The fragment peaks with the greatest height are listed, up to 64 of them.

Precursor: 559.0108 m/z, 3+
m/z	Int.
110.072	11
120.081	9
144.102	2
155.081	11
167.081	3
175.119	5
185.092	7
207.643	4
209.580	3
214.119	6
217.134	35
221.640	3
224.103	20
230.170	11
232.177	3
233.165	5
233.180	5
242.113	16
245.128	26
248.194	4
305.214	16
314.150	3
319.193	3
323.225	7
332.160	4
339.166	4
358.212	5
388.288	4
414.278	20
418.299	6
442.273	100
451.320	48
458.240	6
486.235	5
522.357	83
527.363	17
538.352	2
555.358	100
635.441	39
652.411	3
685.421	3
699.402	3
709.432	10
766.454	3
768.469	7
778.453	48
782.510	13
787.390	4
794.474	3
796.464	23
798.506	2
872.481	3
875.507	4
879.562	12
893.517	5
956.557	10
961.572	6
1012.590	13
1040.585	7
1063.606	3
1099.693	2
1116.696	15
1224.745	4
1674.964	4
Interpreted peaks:
  451.32 y1
  522.36 y2
  635.44 y3
  782.51 y4
  879.56 y5
  442.27 b1
  221.64 b1++
  555.36 b2
  652.41 b3
  709.43 b4
  796.46 b5
  893.52 b6
  1040.59 b7
  778.45 b5-H2O
  875.51 b6-H2O
  414.28 a1
  527.36 a2
  768.47 a5
  1012.59 a7
  155.08 internal PG
  167.08 internal SP-H2O
  185.09 internal SP
  217.13 internal PF-CO
  224.10 internal PGS-H2O
  242.11 internal PGS
  245.13 internal PF
  314.15 internal SPF-H2O
  332.16 internal SPF
  339.17 internal PGSP
  358.21 internal PFI
  486.24 internal PGSPF
  110.07 Imm-H
  120.08 Imm-F
  305.21 intact tag
Possible identities:
1) [TMTpro]-HIPGSPFIAK[TMTpro], probability 99%
PTMs: a TMTpro tag on the N-terminus and a TMTpro tag on K10
Elemental formula: C67[13C]14H129N15[15N]4O18
Calculated monoisotopic mass: 1674.0114 Da
Error: -0.5 ppm
Explained intensity: 84%
Species: Python bivittatus
Stretches of unproven order: none

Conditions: Sample organism: Python bivittatus. Sample conditions: material: heart ventricle tissue; mixed: pooled feeding timepoints (TMT multiplex). Digestion: trypsin. Which instrument? Q Exactive HF-X. Charge deconvolution was applied to those fragments whose charge was readable.